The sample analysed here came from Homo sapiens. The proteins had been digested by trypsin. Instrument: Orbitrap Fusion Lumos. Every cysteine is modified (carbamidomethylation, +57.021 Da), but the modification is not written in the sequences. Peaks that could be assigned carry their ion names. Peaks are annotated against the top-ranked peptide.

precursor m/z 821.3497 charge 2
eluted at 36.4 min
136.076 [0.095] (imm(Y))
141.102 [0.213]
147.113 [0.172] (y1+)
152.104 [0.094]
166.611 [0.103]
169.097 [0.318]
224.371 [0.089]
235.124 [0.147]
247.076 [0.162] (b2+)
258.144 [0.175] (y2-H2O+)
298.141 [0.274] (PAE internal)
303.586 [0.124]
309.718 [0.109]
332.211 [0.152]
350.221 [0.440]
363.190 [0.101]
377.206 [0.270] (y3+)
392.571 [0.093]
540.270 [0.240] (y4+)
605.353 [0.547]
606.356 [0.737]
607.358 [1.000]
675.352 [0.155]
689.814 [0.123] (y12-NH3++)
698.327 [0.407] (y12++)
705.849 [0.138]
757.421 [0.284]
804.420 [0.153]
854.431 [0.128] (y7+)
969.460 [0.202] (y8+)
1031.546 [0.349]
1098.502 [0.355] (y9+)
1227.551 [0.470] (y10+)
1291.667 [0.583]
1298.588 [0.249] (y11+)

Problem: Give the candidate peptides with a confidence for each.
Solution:
1) MDPAEEDTNVYTEK - 99%

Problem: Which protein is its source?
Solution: Syndecan-2 (SDC2, P34741), residues 121 to 134.

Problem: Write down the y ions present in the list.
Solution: y1, y3, y4, y7, y8, y9, y10, y11 and y12.

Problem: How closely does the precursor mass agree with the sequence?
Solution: Calc. m/z 821.3511, error -1.7 ppm.

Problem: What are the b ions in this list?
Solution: b2.